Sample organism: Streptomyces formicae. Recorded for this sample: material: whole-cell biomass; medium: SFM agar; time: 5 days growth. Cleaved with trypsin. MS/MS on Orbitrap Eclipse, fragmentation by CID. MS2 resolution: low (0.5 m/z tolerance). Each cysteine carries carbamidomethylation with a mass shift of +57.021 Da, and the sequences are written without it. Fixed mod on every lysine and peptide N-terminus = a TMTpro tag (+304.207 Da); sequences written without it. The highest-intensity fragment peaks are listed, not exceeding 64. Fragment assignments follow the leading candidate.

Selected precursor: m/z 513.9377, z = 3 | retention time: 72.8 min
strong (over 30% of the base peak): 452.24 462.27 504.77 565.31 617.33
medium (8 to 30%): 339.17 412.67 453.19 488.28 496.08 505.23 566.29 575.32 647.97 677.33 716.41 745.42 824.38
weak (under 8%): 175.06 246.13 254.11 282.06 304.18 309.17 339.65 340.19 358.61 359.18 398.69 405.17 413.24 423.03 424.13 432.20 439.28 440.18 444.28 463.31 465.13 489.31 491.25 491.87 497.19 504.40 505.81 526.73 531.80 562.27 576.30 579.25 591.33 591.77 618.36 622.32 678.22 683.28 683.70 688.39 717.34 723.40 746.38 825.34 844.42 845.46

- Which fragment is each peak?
  y1 at 175.06, y2 at 246.13, y4 at 488.28, y5 at 617.33, y5^2+ at 309.17, y6 at 716.41, y7^2+ at 432.20, b2 at 562.27, b3 at 677.33, b3^2+ at 339.17, b4 at 824.38, b4^2+ at 412.67, b5^2+ at 462.27, b6^2+ at 526.73, b7^2+ at 591.33, b8^2+ at 647.97, y4 isotope at 489.31, y5 isotope at 618.36, b3 isotope at 678.22, y6 isotope at 717.34, b4 isotope at 825.34

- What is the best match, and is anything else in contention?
  EQDFVEEIAR (high)

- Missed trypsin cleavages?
  None were missed.